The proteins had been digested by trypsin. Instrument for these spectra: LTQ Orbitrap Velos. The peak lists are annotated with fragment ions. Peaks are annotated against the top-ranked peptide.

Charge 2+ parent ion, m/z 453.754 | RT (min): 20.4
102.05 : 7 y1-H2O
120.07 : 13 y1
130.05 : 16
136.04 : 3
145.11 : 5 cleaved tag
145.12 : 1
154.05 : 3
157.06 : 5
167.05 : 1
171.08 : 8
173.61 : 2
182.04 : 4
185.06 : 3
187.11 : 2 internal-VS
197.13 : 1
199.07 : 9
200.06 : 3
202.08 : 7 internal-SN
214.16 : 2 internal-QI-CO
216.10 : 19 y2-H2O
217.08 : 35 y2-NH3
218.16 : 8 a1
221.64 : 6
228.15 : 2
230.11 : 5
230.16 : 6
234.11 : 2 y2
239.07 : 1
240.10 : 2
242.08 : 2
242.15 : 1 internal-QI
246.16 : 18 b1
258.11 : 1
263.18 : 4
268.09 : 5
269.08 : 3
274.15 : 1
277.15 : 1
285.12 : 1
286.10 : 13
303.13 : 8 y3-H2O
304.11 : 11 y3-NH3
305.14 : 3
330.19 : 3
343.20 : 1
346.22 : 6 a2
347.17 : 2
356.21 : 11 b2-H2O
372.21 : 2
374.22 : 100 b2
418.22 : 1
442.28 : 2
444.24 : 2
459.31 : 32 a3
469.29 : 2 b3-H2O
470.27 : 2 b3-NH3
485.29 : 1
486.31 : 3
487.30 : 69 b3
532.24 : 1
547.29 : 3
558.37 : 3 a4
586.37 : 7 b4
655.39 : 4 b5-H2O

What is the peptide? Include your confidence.
[iTRAQ4plex]-TQIVSNT
Est. probability: 99%
Alternative assignments: nothing close

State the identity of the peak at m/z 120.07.
m/z 120.07, ion y1, the last residue (T), charge 1+.

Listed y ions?
y1 and y2.